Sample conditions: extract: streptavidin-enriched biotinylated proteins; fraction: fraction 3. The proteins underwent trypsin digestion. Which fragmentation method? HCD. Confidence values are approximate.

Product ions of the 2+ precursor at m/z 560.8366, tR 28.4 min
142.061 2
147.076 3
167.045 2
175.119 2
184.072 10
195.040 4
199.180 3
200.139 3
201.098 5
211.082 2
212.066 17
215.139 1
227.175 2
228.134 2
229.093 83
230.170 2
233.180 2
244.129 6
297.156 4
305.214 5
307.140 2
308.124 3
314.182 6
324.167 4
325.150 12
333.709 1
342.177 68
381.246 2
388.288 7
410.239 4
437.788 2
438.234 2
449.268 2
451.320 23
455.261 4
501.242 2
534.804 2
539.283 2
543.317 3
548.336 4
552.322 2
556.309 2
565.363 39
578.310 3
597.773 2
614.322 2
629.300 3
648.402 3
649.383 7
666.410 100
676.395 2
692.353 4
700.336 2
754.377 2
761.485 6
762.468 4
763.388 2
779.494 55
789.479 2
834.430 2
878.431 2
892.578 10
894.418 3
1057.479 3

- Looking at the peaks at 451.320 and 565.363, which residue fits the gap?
  Difference 114.043, in line with asparagine (N) (residue mass 114.043).

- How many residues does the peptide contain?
  It contains 7 residues.

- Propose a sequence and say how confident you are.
  NNLLTNK(+304.21)
Confidence: firm

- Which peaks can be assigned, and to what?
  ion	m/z
y3	666.410
b2	229.093
b3	342.177
y4	779.494
y2	565.363
y1	451.320
b2-NH3	212.066
b3-NH3	325.150
y5	892.578
y3-NH3	649.383
y4-H2O	761.485
a3	314.182
cleaved tag	305.214
a2	201.098
b4	455.261
b3-H2O	324.167
y4-NH3	762.468
y2-NH3	548.336
y3-H2O	648.402
int. LL-CO	199.180
int. NL-CO	200.139
b2-H2O	211.082
b5-NH3	539.283
y5-H2O²⁺	437.788
y4-H2O²⁺	381.246
int. LL	227.175
b4-NH3	438.234
int. NL	228.134
parent-NH3²⁺	552.322
b5	556.309
int. LT	215.139

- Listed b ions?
  b2, b3, b4 and b5.

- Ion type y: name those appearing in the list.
  y1, y2, y3, y4 and y5.

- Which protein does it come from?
  Guanine deaminase (Gda, Q9R111), residues 268 to 274.